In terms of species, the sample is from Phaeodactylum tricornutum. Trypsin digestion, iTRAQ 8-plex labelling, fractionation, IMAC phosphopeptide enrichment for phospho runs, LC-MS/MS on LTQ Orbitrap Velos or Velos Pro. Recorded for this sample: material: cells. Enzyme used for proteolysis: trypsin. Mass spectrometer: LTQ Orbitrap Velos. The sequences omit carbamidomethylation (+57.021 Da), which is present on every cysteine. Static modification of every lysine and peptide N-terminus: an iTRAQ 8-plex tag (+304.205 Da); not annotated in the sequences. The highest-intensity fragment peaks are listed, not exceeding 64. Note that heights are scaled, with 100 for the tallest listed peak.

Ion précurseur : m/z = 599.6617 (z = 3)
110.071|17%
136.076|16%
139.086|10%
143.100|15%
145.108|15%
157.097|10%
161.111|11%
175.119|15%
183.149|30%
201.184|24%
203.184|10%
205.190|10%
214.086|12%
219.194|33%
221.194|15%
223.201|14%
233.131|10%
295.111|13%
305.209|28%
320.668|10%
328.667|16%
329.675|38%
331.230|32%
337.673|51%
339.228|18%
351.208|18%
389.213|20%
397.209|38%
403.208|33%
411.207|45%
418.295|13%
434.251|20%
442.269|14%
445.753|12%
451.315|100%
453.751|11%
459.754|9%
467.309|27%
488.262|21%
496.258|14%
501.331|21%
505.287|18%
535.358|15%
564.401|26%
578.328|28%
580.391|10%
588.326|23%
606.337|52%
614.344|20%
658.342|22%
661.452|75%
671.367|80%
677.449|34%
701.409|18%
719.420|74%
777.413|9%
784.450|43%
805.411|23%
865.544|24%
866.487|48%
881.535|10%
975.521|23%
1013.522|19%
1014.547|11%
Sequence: EATIFM[Oxidation]LGM[Dioxidation]K (fairly high)
Explained intensity: 36%
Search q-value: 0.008
Organism: Phaeodactylum tricornutum
Observed mass: 1795.963 Da
Residues whose order the peaks leave open: none
Assigned peaks:
- y1, 451.315
- y2, 614.344
- y3, 671.367
- y4, 784.450
- b1, 434.251
- b2, 505.287
- b3, 606.337
- b4, 719.420
- b5, 866.487
- b6, 1013.522
- y6-CH4SO, 1014.547
- b3-H2O, 588.326
- b4-H2O, 701.409
- prec-CH4SO³⁺, 578.328
- whole tag, 305.209